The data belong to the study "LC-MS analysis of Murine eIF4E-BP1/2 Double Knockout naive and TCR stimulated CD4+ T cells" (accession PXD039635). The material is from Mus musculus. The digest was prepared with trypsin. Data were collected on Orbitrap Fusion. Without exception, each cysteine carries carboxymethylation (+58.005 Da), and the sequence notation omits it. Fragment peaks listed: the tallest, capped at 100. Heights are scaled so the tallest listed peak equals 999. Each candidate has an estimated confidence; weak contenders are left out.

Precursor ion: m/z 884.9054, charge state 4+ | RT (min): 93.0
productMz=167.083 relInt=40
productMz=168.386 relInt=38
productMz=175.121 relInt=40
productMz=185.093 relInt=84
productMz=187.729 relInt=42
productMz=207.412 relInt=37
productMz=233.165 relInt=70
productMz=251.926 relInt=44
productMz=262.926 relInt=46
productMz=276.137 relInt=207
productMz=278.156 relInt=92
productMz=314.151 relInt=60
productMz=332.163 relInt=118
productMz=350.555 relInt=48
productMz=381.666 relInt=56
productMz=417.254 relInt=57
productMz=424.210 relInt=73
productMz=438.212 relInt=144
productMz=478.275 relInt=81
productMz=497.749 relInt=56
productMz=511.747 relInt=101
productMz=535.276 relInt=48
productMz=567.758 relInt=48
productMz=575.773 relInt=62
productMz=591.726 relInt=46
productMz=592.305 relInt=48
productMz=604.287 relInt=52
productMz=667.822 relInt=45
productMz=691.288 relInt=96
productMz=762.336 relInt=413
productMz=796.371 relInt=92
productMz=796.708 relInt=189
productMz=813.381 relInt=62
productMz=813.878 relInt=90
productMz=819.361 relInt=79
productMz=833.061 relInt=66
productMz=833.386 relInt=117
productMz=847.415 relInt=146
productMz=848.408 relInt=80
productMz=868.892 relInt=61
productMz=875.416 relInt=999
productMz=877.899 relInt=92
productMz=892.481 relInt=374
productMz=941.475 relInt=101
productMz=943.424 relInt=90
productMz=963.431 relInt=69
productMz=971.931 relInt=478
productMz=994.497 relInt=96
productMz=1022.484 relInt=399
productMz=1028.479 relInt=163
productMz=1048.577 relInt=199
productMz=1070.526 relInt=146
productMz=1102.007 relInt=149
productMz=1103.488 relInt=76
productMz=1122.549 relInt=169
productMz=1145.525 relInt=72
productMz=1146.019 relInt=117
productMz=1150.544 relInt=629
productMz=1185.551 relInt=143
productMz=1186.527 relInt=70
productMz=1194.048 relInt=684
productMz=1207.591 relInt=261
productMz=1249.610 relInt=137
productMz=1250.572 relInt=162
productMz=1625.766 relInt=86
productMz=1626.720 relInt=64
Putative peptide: FRCPEALFQPSFLGMESCGIHETTFNSIMK 0.99
Calculated mass: 3535.5921 Da
Precursor mass error: +0.1 ppm
Intensity explained: 74%
Observed mass: 3535.592 Da
Assigned peaks:
167.083 int. PS-H2O
185.093 int. PS
276.137 int. FQ
278.156 y2
314.151 int. PSF-H2O
332.163 int. PSF
381.666 b6++
438.212 b7++
478.275 y4
511.747 b8++
575.773 b9++
667.822 b11++
691.288 b5
762.336 b6
796.371 y21+++
796.708 y21+++ 13C
813.381 y14++
813.878 y14++ 13C
868.892 y15-H2O++
875.416 b7
877.899 y15++
941.475 y8
943.424 y16++
971.931 y17++
994.497 a8
1022.484 b8
1028.479 y18++
1070.526 y9
1102.007 y19++
1122.549 a9
1145.525 y20++
1146.019 y20++ 13C
1150.544 b9
1185.551 y21-NH3++
1194.048 y21++
1207.591 y10
1625.766 y14